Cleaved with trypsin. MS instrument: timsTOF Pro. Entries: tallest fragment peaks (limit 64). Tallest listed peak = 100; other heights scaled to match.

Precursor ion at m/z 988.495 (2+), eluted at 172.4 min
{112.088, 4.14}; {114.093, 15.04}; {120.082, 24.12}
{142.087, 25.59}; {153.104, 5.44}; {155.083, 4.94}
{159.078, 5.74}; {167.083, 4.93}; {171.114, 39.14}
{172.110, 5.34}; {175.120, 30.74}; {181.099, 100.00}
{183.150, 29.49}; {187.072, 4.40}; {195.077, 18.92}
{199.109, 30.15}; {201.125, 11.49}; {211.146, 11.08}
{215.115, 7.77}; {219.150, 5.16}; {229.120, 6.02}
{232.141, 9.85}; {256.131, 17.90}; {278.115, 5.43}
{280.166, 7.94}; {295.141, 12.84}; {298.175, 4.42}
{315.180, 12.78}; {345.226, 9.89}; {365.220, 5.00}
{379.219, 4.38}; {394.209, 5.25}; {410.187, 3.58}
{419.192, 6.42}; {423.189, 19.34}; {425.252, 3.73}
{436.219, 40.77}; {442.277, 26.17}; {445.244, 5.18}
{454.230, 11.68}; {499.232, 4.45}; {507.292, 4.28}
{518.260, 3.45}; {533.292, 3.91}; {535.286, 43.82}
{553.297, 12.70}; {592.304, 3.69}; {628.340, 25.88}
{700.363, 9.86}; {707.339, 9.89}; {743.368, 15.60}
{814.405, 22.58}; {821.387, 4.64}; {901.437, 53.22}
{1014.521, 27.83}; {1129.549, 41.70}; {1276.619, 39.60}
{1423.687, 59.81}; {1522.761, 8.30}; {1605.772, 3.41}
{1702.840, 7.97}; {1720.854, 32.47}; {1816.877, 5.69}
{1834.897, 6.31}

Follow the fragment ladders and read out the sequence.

Charge 2+ and m/z 988.495 put the neutral mass of the precursor at 1974.975 Da.

Series: y; read from: C-terminus; start: water plus a proton (19.018):
y1 175.120: +156.102 = R
y2 232.141: +57.021 = G
y3 345.226: +113.085 = L/I
y4 442.277: +97.051 = P
y ion 628.340: +186.063 = a gap that could be W, or A + D, or E + G
y ion 743.368: +115.028 = D
y ion 814.405: +71.037 = A
y ion 901.437: +87.032 = S
y ion 1014.521: +113.084 = L/I
y ion 1129.549: +115.028 = D
y ion 1276.619: +147.070 = F
y ion 1423.687: +147.068 = F
y ion 1522.761: +99.074 = V
y ion 1720.854: +198.093 = a gap that could be P + T
y ion 1834.897: +114.043 = N
Intact peptide (MH+) less the final y ion: 141.09 = V with the terminal +42.01

In the b series, reading runs from the N-terminus and begins at a proton (1.007):
b1 142.087: +141.080 = V with the terminal +42.01
b2 256.131: +114.044 = N
b4 454.230: +198.099 = a gap that could be P + T
b5 553.297: +99.067 = V
b6 700.363: +147.066 = F

Partial sequence: [+42.0106]-VN[gap 198.099]VFFDLSAD[gap 186.063]PLGR. Each L may be isoleucine.

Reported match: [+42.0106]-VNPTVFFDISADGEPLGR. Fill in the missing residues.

The gap of 198.099 is PT, calculated 198.100.
The gap of 186.063 is GE, calculated 186.064.
Calculated mass 1974.969 Da; observed 1974.975 Da.

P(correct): 0.99
Labelled peaks: int(PT-H2O) 181.099 | y13 1423.687 | y9 901.437 | b5-H2O 535.286 | y11 1129.549 | b4-H2O 436.219 | y12 1276.619 | int(LG) 171.114 | y16 1720.854 | y1 175.120 | int(PT) 199.109 | int(PL-CO) 183.150 | y10 1014.521 | y4 442.277 | y6 628.340 | b1 142.087 | immonium F 120.082 | y8 814.405 | b2 256.131 | y7 743.368 | a1 114.093 | b5 553.297 | b4 454.230 | int(TV) 201.125 | int(PL) 211.146 | y3 345.226 | int(PTVFFD) 707.339 | b6 700.363 | y2 232.141 | y14 1522.761 | y16-H2O 1702.840 | int(PTV-H2O) 280.166 | y2-NH3 215.115 | y17 1834.897 | int(DI) 229.120 | int(SA) 159.078 | y17-H2O 1816.877 | int(PTVF) 445.244 | int(PTV) 298.175 | int(AD) 187.072 | immonium R-NH3 112.088 | y4-NH3 425.252